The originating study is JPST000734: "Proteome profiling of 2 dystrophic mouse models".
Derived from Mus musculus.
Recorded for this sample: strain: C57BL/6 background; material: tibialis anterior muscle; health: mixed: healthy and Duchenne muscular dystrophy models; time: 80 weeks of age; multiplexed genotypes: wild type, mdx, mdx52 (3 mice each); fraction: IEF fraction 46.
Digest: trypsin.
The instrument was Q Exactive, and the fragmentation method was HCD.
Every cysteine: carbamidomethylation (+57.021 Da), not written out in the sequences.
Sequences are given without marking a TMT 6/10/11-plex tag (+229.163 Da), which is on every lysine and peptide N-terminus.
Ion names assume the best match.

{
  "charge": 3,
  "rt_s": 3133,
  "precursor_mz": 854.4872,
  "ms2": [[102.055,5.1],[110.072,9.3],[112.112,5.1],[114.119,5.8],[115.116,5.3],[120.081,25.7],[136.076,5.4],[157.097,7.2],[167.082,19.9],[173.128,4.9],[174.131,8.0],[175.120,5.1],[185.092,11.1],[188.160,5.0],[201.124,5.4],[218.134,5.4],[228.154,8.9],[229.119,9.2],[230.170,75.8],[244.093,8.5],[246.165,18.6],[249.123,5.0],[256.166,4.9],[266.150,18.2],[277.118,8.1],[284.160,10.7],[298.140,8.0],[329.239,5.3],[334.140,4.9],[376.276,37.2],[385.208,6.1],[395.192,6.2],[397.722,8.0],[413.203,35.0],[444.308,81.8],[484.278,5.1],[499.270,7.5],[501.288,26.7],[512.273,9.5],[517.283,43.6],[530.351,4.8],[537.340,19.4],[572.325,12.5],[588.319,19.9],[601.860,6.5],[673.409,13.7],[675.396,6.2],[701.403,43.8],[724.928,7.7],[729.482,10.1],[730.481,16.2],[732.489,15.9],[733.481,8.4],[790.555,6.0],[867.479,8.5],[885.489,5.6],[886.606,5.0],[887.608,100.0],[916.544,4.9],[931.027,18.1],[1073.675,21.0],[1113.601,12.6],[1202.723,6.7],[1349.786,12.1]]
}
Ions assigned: none
Candidate: no reliable match